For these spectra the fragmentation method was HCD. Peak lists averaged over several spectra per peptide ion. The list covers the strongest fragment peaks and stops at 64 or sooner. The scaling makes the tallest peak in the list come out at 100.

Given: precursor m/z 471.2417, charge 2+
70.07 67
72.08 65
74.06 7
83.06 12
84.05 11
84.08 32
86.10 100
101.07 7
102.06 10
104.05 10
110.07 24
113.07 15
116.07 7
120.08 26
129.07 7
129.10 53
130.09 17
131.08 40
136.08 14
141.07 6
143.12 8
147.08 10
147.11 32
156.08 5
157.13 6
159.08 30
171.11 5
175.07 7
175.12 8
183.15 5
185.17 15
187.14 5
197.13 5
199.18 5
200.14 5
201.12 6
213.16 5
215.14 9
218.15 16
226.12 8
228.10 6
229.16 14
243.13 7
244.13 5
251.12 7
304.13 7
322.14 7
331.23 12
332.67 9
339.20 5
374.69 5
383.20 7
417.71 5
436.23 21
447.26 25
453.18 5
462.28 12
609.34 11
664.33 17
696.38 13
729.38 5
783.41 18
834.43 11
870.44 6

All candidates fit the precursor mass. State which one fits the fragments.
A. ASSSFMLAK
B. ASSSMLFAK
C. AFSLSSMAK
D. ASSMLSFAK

Choose A, ASSSFMLAK.

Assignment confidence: confident, 99%
Fragment annotation: 147.11 (y1 +K); 218.15 (y2 +A); 331.23 (y3 +L); 462.28 (y4 +M); 609.34 (y5 +F); 696.38 (y6 +S); 783.41 (y7 +S); 870.44 (y8 +S); 159.08 (b2 +AS); 129.10 (y1-H2O); 130.09 (y1-NH3); 200.14 (y2-H2O); 201.12 (y2-NH3); 383.20 (y7-H2O²⁺); 141.07 (b2-H2O); 228.10 (b3-H2O); 131.08 (a2); 304.13 (int. SSF-H2O); 322.14 (int. SSF); 453.18 (int. SSFM); 84.08 (imm(K-NH3)); 86.10 (imm(L/I)); 104.05 (imm(M)); 120.08 (imm(F))